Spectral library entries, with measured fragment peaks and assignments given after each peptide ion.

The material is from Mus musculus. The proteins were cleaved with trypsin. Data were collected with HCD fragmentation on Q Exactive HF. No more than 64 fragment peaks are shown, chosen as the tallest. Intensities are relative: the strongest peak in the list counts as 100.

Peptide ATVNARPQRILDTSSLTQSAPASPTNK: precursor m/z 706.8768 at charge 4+
101.0713 8 Q immonium
129.1024 8 y(1)-H2O
141.1023 4 internal AP-CO
147.1124 8 y(1)
159.0919 4
169.0975 5 internal AP
173.0923 4 b(2)
198.0872 11
215.1393 4 internal LT
230.1132 7 internal TQ
256.1290 5 internal SAP
299.1354 9
301.3288 9
357.6922 39 y(7)²⁺
441.2449 4 y(4)-H2O
442.2333 4 y(4)-NH3
459.2553 21 y(4)
505.2603 3
528.2820 4 y(5)-H2O
546.2876 14 y(5)
559.2723 8
602.9980 5
608.6722 4
609.0041 14 b(17)³⁺
617.3284 8 y(6)
628.2378 4
645.6838 4
668.3752 18 b(12)²⁺
668.6902 6
668.9011 8
672.3566 4
674.6906 7
680.6992 4 b(19)³⁺
687.3630 5
689.3636 4
696.3679 5 y(7)-H2O
697.3567 8 y(7)-NH3
697.8417 6
714.3773 100 y(7)
753.4127 5 b(14)-H2O²⁺
762.4151 7 b(14)²⁺
785.4181 8 y(8)
787.3923 4
791.9386 4
796.9285 19 b(15)-H2O²⁺
805.9341 42 b(15)²⁺
847.4611 4
848.4771 20
853.4756 6 b(16)-H2O²⁺
853.9643 6 b(16)-NH3²⁺
862.4741 52 b(16)²⁺
872.4472 15 y(9)
890.9952 8
891.4793 6
899.0032 8
903.9928 21 b(17)-H2O²⁺
912.9991 31 b(17)²⁺
977.0297 8 b(18)²⁺
983.4935 4
1011.5392 21 b(19)-H2O²⁺
1020.5497 7 b(19)²⁺
1042.0580 12
1047.5524 3 b(20)-NH3²⁺
1056.0629 10 b(20)²⁺
Certainty: almost certain, 99%

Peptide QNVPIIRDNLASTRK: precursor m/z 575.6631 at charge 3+
101.0713 6 a(1)
102.0554 8
110.0714 5
120.0812 5
129.1024 18 y(1)-H2O
130.0864 10 y(1)-NH3
136.0760 5
147.0770 4
147.1129 18 y(1)
166.0532 23
183.1498 4
185.1656 4
198.0877 5
199.1078 12
204.1337 5
215.1394 4
216.6033 22
225.0984 14 b(2)-H2O
226.0814 11 b(2)-NH3
227.1023 11
243.1088 18 b(2)
279.1377 10
280.1328 4
297.1553 7
301.3305 6
324.1663 8 b(3)-H2O
342.1775 5 b(3)
457.2446 4
461.9397 8 y(12)³⁺
462.2763 9 y(12)³⁺ iso1
491.2960 5 y(4)
499.3022 5
526.9617 13
527.7725 4
530.7968 4 y(9)²⁺
555.2892 7
562.3329 6 y(5)
563.9845 6
566.7520 8
567.2770 5
569.6599 28 parent-H2O³⁺
587.3369 10 y(10)²⁺
619.3541 8
628.3593 28
643.8835 9 y(11)²⁺
668.8918 5
677.8937 6
683.8982 14 y(12)-NH3²⁺
684.8632 6
685.3597 14
692.4072 100 y(12)²⁺
709.8466 5
733.4180 9
741.9491 14 y(13)²⁺
758.3407 12
759.3561 9
775.3917 4
790.4282 7
791.4144 7
798.9642 7 y(14)²⁺
871.4259 12
956.5117 5
984.5126 5
985.5150 7
Certainty: almost certain, 99%

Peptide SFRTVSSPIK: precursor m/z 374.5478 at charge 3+
102.0556 18
110.0716 52
116.0710 46
120.0809 89 F immonium
129.1022 74 y(1)-H2O
130.0658 14
130.0865 56 y(1)-NH3
132.0808 14
136.0759 18
143.0816 30
143.1180 15
147.1129 100 y(1)
159.0917 45
161.0918 32
170.0597 12
183.1493 34
185.1655 16
189.0876 20
201.0877 12
207.1129 57 a(2)
211.1443 14
217.1917 23
217.2119 29
217.2345 17
217.6835 15
217.7209 35
223.0907 12
241.1336 15
258.1606 30
260.1971 17 y(2)
266.1609 18 y(5)²⁺
275.1252 15
279.1433 26
282.1682 65
284.1705 23
301.3428 14
329.2283 21
352.6781 12
356.0709 12
357.0691 12
357.2547 43
381.7226 27
391.2079 19 b(3)
395.2223 16
409.2213 12
421.2318 16
438.7383 14
443.7326 21
444.2830 25 y(4)
452.7365 23
474.2409 11
476.2962 16
478.2637 12
489.2770 16
492.2537 27 b(4)
503.2589 26
517.8049 14 y(9)²⁺
531.3135 50 y(5)
534.3159 18
591.3256 12 b(5)
647.3992 23
660.3506 13 b(6)-H2O
678.3570 12 b(6)
746.4635 12
Certainty: almost certain, 99%